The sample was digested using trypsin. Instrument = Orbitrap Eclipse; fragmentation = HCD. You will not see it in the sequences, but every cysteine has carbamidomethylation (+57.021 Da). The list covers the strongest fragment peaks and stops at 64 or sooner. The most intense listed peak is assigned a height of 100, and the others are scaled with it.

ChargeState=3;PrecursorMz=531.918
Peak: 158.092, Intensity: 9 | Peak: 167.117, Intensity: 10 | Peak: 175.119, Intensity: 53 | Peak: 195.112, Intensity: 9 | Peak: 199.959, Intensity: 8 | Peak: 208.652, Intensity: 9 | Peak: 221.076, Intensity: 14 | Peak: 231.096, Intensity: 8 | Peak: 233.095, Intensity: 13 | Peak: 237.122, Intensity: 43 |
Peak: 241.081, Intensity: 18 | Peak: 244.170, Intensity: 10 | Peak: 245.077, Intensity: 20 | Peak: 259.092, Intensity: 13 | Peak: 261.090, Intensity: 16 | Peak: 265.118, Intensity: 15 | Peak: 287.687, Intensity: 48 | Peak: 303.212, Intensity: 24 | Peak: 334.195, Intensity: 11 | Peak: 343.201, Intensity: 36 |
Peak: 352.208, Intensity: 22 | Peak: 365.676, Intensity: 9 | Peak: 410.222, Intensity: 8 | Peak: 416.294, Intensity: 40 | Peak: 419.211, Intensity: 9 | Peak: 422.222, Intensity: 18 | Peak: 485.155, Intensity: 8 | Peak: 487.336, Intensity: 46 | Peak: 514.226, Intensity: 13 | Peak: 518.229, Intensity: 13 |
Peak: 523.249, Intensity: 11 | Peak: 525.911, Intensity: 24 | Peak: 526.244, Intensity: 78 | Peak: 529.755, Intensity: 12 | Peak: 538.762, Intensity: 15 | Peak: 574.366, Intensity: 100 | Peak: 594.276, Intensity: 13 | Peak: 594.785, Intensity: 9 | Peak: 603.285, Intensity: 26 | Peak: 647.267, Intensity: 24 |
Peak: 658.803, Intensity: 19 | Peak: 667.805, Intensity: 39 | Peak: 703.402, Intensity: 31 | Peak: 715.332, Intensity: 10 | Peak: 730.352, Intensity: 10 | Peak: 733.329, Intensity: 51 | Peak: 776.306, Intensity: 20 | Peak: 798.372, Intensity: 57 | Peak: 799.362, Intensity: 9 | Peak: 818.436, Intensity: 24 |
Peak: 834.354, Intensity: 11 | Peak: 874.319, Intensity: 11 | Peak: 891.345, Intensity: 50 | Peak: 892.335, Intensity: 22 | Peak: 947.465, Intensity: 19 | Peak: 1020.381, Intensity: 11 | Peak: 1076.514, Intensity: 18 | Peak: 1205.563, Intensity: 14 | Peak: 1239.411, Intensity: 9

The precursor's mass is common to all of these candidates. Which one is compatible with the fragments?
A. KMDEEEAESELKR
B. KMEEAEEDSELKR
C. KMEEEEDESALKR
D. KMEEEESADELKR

Choice C (KMEEEEDESALKR).

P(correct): 99%
Peak assignments:
158.092: y1-NH3
175.119: y1
208.652: y3²⁺
231.096: internal EE-CO
233.095: internal ME-CO
241.081: internal EE-H2O
244.170: y4²⁺
245.077: internal ED
259.092: internal EE
261.090: internal ME
287.687: y5²⁺
303.212: y2
343.201: y6-H2O²⁺
352.208: y6²⁺
416.294: y3
487.336: y4
518.229: b4
525.911: prec-H2O³⁺
526.244: prec-NH3³⁺
529.755: y9-H2O²⁺
538.762: y9²⁺
574.366: y5
594.276: y10-H2O²⁺
603.285: y10²⁺
647.267: b5
658.803: y11-H2O²⁺
667.805: y11²⁺
703.402: y6
733.329: y12²⁺
776.306: b6
818.436: y7
874.319: b7-NH3
891.345: b7
947.465: y8
1020.381: b8
1076.514: y9
1205.563: y10